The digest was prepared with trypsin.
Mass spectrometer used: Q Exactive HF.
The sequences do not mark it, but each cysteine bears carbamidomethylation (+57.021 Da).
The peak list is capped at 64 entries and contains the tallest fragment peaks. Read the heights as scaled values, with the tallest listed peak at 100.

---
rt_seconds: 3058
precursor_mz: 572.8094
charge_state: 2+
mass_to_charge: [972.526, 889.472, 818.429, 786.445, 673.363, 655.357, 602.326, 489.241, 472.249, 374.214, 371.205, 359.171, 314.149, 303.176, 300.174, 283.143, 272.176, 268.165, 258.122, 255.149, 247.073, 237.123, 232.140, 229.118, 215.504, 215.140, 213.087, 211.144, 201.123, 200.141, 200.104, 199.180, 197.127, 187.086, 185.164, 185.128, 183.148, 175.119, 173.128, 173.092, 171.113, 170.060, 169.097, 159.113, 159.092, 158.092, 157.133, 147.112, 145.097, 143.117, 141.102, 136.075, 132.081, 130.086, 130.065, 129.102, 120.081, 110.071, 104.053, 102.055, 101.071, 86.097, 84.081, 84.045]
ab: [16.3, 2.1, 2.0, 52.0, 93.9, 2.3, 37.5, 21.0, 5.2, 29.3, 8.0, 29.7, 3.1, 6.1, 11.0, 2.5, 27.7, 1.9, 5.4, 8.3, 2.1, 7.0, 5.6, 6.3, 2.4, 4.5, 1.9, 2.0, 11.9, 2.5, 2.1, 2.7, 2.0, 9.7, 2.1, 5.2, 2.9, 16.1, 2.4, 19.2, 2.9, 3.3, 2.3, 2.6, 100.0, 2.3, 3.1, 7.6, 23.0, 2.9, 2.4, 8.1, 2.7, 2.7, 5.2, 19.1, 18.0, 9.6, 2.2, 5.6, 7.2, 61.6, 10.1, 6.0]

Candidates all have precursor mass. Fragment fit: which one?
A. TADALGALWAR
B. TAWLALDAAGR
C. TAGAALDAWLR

Selected: B, TAWLALDAAGR. Number of matched b and y ions: 4 for A, 11 for B and 3 for C.

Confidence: confident
Marked peaks: 86.097 [immonium L/I]; 145.097 [a2]; 157.133 [internal LA-CO]; 158.092 [y1-NH3]; 159.092 [immonium W]; 173.092 [b2]; 175.119 [y1]; 185.128 [internal LA]; 200.104 [internal AAG]; 201.123 [internal LD-CO]; 229.118 [internal LD]; 232.140 [y2]; 258.122 [internal AW]; 303.176 [y3]; 359.171 [b3]; 371.205 [internal AWL]; 374.214 [y4]; 489.241 [y5]; 602.326 [y6]; 655.357 [y7-H2O]; 673.363 [y7]; 786.445 [y8]; 972.526 [y9]